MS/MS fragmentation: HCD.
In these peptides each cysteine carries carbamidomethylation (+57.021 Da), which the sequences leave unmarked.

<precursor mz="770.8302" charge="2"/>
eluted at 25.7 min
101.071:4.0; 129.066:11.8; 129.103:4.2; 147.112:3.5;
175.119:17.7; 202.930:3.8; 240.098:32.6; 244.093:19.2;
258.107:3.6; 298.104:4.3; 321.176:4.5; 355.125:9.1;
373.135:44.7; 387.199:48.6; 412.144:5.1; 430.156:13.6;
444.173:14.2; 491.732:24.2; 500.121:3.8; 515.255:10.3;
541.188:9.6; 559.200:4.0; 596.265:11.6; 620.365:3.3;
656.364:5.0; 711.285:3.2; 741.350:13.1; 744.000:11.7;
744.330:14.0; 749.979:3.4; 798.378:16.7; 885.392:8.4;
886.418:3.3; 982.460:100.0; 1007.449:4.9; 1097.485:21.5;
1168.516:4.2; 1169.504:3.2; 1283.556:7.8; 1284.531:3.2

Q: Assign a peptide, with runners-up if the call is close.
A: (+42.01)-SQDADPSGPEQPDR
Certainty: 0.99
Not ruled out: none

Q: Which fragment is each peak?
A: 101.071 [imm. Q], 175.119 [y1], 240.098 [b2-H2O], 244.093 [int. QD], 258.107 [b2], 355.125 [b3-H2O], 373.135 [b3], 387.199 [y3], 430.156 [int. QDAD], 444.173 [b4], 491.732 [y9 2+], 515.255 [y4], 541.188 [b5-H2O], 559.200 [b5], 596.265 [int. PSGPEQ], 741.350 [y6], 798.378 [y7], 885.392 [y8], 982.460 [y9], 1097.485 [y10], 1168.516 [y11], 1283.556 [y12]